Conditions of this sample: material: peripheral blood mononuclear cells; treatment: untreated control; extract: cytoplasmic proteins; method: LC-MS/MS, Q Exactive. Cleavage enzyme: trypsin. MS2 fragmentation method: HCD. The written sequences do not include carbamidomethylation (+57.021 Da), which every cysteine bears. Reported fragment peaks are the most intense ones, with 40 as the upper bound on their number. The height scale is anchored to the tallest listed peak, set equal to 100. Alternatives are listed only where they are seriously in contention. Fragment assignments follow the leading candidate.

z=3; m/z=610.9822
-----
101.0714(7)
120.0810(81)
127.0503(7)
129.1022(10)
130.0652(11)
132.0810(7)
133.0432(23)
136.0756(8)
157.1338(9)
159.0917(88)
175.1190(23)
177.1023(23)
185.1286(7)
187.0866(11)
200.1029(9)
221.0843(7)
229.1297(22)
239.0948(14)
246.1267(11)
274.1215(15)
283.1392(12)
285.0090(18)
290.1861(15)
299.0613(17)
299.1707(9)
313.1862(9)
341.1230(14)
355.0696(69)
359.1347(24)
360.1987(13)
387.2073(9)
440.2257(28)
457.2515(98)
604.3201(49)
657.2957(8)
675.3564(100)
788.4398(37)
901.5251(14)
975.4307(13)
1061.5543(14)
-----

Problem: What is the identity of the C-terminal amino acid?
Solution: Arginine (R).

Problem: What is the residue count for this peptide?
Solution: 16 residues long.

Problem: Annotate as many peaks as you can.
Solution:
175.1190,y(1) +R
360.1987,y(3) +GQ
457.2515,y(4) +P
229.1297,y(4)++
604.3201,y(5) +F
675.3564,y(6) +A
788.4398,y(7) +L
901.5251,y(8) +L
1061.5543,y(9) +C
359.1347,b(3) +GDW
657.2957,b(6) +VQA
440.2257,y(4)-NH3
341.1230,b(3)-H2O
157.1338,internal AI-CO
185.1286,internal AI
200.1029,internal QA
246.1267,internal IC-CO
274.1215,internal IC
283.1392,internal PGQ
299.1707,internal VQA
313.1862,internal QAI
387.2073,internal ICL
101.0714,immonium Q
120.0810,immonium F
133.0432,immonium C(cam)
159.0917,immonium W

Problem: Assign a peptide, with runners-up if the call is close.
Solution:
  GDWVQAICLLAFPGQR (high, 99%)

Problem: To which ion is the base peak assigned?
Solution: m/z 675.3564 corresponds to y(6), i.e. the last 6 residues (AFPGQR), charge 1+.

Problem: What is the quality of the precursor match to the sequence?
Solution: The theoretical m/z is 610.9822, which gives an error of +0.1 ppm.